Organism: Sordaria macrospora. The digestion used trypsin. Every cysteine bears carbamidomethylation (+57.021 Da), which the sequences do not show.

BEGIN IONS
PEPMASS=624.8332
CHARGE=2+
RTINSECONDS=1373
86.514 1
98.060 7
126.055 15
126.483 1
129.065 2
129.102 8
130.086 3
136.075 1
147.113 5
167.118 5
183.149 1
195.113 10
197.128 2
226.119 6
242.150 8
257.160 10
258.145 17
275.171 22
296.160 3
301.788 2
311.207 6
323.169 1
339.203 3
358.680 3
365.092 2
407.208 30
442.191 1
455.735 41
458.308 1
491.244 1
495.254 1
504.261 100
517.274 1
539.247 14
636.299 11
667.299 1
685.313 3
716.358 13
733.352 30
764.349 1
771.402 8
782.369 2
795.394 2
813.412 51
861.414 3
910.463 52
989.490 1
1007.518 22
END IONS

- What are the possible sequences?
  AGLPPPPQTDQK (almost certain, 99%)

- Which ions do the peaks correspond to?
  y1 147.113, y2 275.171, y4 491.244, y6 716.358, y6(2+) 358.680, y7 813.412, y7(2+) 407.208, y8 910.463, y8(2+) 455.735, y9 1007.518, y9(2+) 504.261, b2 129.065, b3 242.150, b4 339.203, y1-H2O 129.102, y1-NH3 130.086, y2-H2O 257.160, y2-NH3 258.145, y7-H2O 795.394, y9-H2O(2+) 495.254, a4 311.207, int PP-CO 167.118, int PP 195.113, int PQ 226.119, int PPQ 323.169, int PQTD 442.191, int PPPPQ 517.274, int PPQTD 539.247, int PPPQTD 636.299, int PPQTDQ 667.299

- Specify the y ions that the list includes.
  y1, y2, y4, y6, y7, y8 and y9.